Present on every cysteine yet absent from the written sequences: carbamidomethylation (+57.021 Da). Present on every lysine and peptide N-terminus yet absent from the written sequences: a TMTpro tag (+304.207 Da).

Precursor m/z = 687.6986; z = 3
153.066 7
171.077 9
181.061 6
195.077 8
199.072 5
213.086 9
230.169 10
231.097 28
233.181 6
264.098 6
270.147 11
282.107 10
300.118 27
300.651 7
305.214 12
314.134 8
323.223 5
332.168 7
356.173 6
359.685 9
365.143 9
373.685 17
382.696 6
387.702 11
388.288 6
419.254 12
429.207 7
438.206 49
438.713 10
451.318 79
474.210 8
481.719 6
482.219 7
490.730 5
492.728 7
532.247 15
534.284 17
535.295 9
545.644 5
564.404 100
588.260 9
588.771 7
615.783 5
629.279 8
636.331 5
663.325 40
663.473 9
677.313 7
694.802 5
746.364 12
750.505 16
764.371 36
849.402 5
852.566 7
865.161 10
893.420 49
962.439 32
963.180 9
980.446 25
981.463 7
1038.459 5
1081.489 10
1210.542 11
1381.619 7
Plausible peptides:
1. NDETESTETSVLK (almost certain)
Mods: only the fixed ones
Formula: C74[13C]14H147N17[15N]4O34
Precursor mass error: -1.5 ppm
Backbone bonds with an ion: 12 of 12
From protein: Ankyrin-2 (ANK2, Q01484)
Position in protein: 1476-1488
Species: Homo sapiens
Order not shown by the fragments: none
Fragment assignments: 213.086: internal ET-H2O, 231.097: internal ET, 305.214: intact tag, 419.254: b1, 451.318: y1, 534.284: b2, 564.404: y2, 663.325: b3, 663.473: y3, 746.364: b4-H2O, 750.505: y4, 764.371: b4, 893.420: b5, 962.439: b6-H2O, 980.446: b6, 1081.489: b7, 1210.542: b8

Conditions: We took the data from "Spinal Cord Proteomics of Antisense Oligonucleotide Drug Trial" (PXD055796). The sample was prepared from Homo sapiens. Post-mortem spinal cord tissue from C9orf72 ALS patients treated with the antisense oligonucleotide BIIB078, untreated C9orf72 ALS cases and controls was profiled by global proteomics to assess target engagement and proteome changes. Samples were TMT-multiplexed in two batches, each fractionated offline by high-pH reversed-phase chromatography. Proteins were cut into peptides with trypsin. Spectra were recorded on Orbitrap Astral using HCD fragmentation.